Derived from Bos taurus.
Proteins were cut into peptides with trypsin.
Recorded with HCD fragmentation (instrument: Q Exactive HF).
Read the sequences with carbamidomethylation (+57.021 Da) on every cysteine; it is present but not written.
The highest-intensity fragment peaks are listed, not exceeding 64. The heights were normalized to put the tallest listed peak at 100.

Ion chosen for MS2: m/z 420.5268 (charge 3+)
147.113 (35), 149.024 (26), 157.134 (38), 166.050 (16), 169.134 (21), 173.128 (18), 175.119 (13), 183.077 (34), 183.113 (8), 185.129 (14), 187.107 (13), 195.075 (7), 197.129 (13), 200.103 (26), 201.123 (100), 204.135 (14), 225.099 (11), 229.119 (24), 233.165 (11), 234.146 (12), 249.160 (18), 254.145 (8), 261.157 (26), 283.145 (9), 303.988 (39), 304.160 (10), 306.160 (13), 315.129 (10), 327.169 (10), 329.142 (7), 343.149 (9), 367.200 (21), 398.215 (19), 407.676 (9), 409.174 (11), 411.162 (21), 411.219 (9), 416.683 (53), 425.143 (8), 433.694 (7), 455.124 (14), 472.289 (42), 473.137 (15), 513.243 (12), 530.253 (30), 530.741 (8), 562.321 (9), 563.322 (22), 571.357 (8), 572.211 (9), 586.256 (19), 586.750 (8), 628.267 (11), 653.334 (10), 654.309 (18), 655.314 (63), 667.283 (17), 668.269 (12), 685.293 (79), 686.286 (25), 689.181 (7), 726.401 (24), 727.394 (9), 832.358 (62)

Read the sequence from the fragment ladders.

Precursor record: m/z 420.5268 | charge 3+ | neutral mass 1258.559 Da.

With water plus a proton (19.018) as the starting point, the y ladder from the C-terminus reads:
y1 147.113: +128.095 = K
y2 261.157: +114.044 = N
y3 398.215: +137.058 = H
y4 513.243: +115.028 = D
y5 628.267: +115.024 = D
y6 685.293: +57.026 = G
y7 832.358: +147.065 = F
Between the last y ion and the whole peptide (MH+): 427.21 = a stretch that the mass alone does not identify

From the N-terminus, the b series, with one proton (1.007) as its origin:
b2 200.103: +199.096 = a gap that could be A + Q
b3 315.129: +115.026 = D

Between the cleavages of b 315.129 and y 832.358, by the precursor mass: 113.09 = L/I

Partial sequence: [199.096]DLFGDDHNK. L = Leu or Ile.

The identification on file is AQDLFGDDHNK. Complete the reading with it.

199.096: AQ, 199.096 by calculation
The peptide's calculated mass is 1258.558 Da.

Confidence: 0.99
Peak labels: 685.29 is y6+, 832.36 is y7+, 416.68 is y7++, 147.11 is y1+, 183.08 is b2-NH3+, 261.16 is y2+, 200.10 is b2+, 398.22 is y3+, 586.26 is y10-NH3++, 667.28 is y6-H2O+, 668.27 is y6-NH3+, 513.24 is y4+, 628.27 is y5+, 315.13 is b3+, 343.15 is y6++, 407.68 is y7-H2O++, 425.14 is int GDDH, 530.74 is y9++